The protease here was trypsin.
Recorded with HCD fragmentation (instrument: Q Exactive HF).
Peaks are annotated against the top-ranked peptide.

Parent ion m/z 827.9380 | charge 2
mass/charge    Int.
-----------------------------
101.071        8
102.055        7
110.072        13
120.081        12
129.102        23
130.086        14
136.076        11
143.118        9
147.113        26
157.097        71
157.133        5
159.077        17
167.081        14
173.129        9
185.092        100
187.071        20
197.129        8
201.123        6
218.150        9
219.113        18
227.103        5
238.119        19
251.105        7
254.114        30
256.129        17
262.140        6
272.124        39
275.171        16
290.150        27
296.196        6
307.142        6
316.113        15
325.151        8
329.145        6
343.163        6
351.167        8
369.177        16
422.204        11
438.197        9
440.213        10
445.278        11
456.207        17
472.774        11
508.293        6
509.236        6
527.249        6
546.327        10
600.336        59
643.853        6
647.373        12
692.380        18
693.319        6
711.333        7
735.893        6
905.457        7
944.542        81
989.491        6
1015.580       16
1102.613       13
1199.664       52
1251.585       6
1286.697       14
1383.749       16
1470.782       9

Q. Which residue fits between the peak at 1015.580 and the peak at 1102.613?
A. Here the gap is 87.033, a match for serine (S) with its residue mass of 87.032.

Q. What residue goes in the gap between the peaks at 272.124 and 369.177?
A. The spacing comes out at 97.053. That corresponds to proline (P), residue mass 97.053.

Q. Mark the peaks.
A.
ion	m/z
y1	147.113
y2	218.150
y3	275.171
y5	445.278
y6	546.327
y7	647.373
y10	944.542
y10 2+	472.774
y11	1015.580
y11 2+	508.293
y12	1102.613
y13	1199.664
y13 2+	600.336
y14	1286.697
y14 2+	643.853
y15	1383.749
y15 2+	692.380
y16	1470.782
y16 2+	735.893
b2	185.092
b3	272.124
b4	369.177
b5	456.207
b8	711.333
y1-H2O	129.102
y1-NH3	130.086
y2-NH3	201.123
b2-H2O	167.081
b3-H2O	254.114
b4-H2O	351.167
b5-H2O	438.197
b8-H2O	693.319
a2	157.097
SA internal	159.077
PSA-H2O internal	238.119
PSA internal	256.129
SPSA internal	343.163
PSPSA internal	440.213

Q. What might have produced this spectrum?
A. SPSPSPSAPSLTTGLGAK (confidence 99%)

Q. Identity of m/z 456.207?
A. The annotation at m/z 456.207 is b5, which stands for the first 5 residues (SPSPS), charge 1+.

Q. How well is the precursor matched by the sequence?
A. Using the theoretical m/z of 827.9360, one obtains an error of +2.5 ppm.

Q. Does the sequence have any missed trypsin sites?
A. None present.